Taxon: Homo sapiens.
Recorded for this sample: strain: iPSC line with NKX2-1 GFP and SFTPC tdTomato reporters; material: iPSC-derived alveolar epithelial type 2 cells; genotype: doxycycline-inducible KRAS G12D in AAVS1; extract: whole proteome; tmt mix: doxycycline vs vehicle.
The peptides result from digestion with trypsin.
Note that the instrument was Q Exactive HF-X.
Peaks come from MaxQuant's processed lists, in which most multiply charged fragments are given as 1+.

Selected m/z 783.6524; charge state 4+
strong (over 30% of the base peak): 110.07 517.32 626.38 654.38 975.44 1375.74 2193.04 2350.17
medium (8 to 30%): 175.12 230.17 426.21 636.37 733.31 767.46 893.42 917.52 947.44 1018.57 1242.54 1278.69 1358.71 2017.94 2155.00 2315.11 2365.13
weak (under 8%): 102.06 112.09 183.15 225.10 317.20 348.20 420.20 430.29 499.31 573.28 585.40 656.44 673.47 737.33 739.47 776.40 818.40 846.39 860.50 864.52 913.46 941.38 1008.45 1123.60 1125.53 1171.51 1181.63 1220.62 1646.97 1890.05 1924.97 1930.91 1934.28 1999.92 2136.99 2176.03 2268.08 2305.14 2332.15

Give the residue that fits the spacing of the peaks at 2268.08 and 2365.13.
Between the peaks lies a gap of 97.05, matching proline (P), for which the residue mass is 97.05.

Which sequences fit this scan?
(tmt)-SLSHLPLHSSK(tmt)EDAYDGVTSENMR (confidence 99%)

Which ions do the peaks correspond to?
y1 = 175.12 | y3 = 420.20 | y6 = 737.33 | y8 = 893.42 | y9 = 1008.45 | y10 = 1171.51 | y11 = 1242.54 | y15 = 1930.91 | y16 = 2017.94 | y17 = 2155.00 | y18 = 2268.08 | y19 = 2365.13 | b1 = 317.20 | b2 = 430.29 | b3 = 517.32 | b4 = 654.38 | b5 = 767.46 | b6 = 864.52 | b13 = 1890.05 | y16-H2O = 1999.92 | y17-H2O = 2136.99 | y18-H2O^2 = 1125.53 | b3-H2O = 499.31 | b4-H2O = 636.37 | a4 = 626.38 | a5 = 739.47 | SH internal = 225.10 | HLP internal = 348.20 | imm E = 102.06 | imm H = 110.07 | imm R-NH3 = 112.09 | intact tag = 230.17

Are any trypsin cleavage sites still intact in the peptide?
Uncut after K11; total 1.

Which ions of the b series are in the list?
b1, b2, b3, b4, b5, b6 and b13.